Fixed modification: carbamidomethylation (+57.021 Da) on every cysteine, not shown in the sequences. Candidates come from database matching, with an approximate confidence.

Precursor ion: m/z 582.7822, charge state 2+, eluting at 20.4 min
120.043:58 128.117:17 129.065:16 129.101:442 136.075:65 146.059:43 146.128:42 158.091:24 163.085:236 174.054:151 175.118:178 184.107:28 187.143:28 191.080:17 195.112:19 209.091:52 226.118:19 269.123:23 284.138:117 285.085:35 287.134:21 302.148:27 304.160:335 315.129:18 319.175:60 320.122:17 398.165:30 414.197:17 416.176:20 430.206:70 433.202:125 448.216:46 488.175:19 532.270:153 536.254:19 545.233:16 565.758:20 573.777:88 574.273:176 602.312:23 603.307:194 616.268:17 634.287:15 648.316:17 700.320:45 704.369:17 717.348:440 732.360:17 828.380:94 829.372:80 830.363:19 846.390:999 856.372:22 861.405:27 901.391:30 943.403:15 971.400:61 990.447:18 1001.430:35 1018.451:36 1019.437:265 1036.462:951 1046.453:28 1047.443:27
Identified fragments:
* 158.09 = y1-17
* 175.12 = y1
* 287.13 = y2-17
* 302.15 = b2-17
* 304.16 = y2
* 315.13 = int(ENA)
* 319.18 = b2
* 320.12 = int(W[Trp->Kynurenin]E)
* 414.20 = int(ENAV)
* 416.18 = y3-17
* 430.21 = b3-18
* 433.20 = y3
* 448.22 = b3
* 532.27 = y4
* 545.23 = b4-17
* 573.78 = prec-18^2
* 574.27 = prec-17^2
* 603.31 = y5
* 616.27 = b5-17
* 700.32 = y6-17
* 704.37 = a6
* 717.35 = y6
* 732.36 = b6
* 828.38 = y7-18
* 829.37 = y7-17
* 846.39 = y7
* 861.41 = b7
* 990.45 = b8
* 1018.45 = y8-18
* 1019.44 = y8-17
* 1036.46 = y8
Top hit: KW[Trp->Kynurenin]ENAVEER, 90%
Mass error: -6.2 ppm
Share of listed intensity explained: 72%
Backbone bonds with an ion: 8 of 8
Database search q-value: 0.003
Observed mass: 1163.550 Da
Order taken from the database: none

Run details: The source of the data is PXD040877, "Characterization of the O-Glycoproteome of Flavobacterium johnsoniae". The analysed material came from Flavobacterium johnsoniae UW101. Proteolysis was carried out with trypsin. Acquisition was done on Orbitrap Fusion Lumos.